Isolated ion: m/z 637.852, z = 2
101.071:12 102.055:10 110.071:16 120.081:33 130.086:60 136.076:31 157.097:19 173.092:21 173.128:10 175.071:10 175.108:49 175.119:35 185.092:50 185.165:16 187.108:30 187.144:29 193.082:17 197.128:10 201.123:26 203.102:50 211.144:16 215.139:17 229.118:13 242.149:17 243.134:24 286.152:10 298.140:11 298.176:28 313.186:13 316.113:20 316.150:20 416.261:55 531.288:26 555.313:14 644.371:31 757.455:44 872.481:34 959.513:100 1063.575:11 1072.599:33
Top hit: TTISDLLDLQR [secure]
Theoretical neutral mass: 1273.6878 Da
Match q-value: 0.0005
Observed mass: 1273.689 Da
Stretches of unproven order: L9-Q10
Fragment matches:
- imm Q, 101.071
- internal IS-28, 173.128
- a2, 175.108
- y1, 175.119
- b2-18, 185.092
- internal TI-28, 187.144
- internal TI-18, 197.128
- internal IS, 201.123
- b2, 203.102
- internal TI, 215.139
- internal DL, 229.118
- internal LQ, 242.149
- y2-17, 286.152
- internal ISD-18, 298.140
- b3-18, 298.176
- internal ISD, 316.150
- y3, 416.261
- y4, 531.288
- y5, 644.371
- y6, 757.455
- y7, 872.481
- y8, 959.513
- y9, 1072.599

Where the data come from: Organism: Synechococcus elongatus PCC 7942 = FACHB-805. Experimental condition: strain: PCC 7942; material: isolated thylakoid membranes; genotype: wild type; medium: BG11; treatment: growth light (40 µmol photons m-2 s-1); time: 14 days. Enzyme: trypsin. Instrument for these spectra: Q Exactive.